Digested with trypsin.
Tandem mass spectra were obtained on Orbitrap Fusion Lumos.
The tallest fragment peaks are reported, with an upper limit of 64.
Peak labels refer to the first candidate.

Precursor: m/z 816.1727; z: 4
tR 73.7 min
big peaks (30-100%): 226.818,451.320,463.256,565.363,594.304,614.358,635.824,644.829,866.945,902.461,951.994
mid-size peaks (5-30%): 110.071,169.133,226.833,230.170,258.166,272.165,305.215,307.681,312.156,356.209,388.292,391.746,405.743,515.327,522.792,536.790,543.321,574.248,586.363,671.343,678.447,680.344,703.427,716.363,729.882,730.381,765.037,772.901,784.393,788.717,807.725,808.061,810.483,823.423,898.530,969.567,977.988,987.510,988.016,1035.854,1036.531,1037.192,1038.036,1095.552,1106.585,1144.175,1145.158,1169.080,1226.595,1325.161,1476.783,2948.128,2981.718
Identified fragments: 451.320 y1, 565.363 y2, 678.447 y3, 898.530 y5, 969.567 y6, 1106.585 y7, 716.363 y10++, 772.901 y11++, 823.423 y12++, 866.945 y13++, 902.461 y14++, 951.994 y15++, 987.510 y16++, 1038.036 y17++, 1095.552 y18++, 1169.080 y19++, 1226.595 y20++, 543.321 b2, 272.165 b2++, 614.358 b3, 307.681 b3++, 356.209 b4++, 810.483 b5, 405.743 b5++, 463.256 b6++, 536.790 b7++, 594.304 b8++, 644.829 b9++, 680.344 b10++, 729.882 b11++, 765.037 b19+++, 788.717 b20+++, 807.725 b21+++, 635.824 b9-H2O++, 671.343 b10-H2O++, 515.327 a2, 586.363 a3, 312.156 int PVD, 574.248 int PVDFD, 110.071 imm H, 305.215 intact tag, 730.381 b11++ 13C, 808.061 b21+++ 13C, 988.016 y16++ 13C
Possible peptides: {"[TMTpro]-THAPVDFDTAVASTITSHDAGYINK[TMTpro] with a sodium ion in place of a proton (+21.982 Da) (unlocalised)": 0.90}